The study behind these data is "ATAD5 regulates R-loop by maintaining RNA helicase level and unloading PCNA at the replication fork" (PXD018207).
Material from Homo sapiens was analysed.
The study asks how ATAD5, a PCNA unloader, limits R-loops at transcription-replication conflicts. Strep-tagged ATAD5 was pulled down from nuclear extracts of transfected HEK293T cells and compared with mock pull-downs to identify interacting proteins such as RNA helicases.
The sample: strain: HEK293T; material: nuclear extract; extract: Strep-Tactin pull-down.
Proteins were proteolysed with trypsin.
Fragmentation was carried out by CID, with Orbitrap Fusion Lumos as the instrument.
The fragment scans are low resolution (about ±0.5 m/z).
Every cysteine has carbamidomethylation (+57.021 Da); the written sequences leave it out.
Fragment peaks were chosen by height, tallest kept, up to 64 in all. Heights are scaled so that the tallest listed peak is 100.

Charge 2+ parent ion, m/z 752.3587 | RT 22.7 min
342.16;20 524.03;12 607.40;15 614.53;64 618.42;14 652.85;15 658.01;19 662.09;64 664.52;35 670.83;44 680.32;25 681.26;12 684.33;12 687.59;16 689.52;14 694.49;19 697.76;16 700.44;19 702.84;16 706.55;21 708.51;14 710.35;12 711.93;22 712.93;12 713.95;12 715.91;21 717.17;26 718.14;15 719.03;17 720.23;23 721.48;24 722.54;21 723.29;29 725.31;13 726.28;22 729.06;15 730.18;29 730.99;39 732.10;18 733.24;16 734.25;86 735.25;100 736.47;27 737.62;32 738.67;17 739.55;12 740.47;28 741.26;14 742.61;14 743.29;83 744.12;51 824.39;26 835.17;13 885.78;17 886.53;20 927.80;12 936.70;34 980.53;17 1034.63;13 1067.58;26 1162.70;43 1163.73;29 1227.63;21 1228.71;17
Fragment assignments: [(342.16, "y2 +CY"), (680.32, "y5 +PLK"), (980.53, "y8 +GSR"), (1067.58, "y9 +S"), (1227.63, "y10 +C"), (614.53, "y10++"), (670.83, "y11++ +L"), (824.39, "b7"), (1034.63, "b9 +PL"), (1162.70, "b10 +K"), (662.09, "b11++ or y11-H2O++"), (743.29, "prec-H2O++"), (681.26, "y5 13C"), (1163.73, "b10 13C"), (1228.71, "y10 13C")]
ID: YLCSGSRPLKCY (0.99)
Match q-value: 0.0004
Protein: Keratin-associated protein 24-1 (KRTAP24-1, Q3LI83)
Measured neutral mass: 1502.703 Da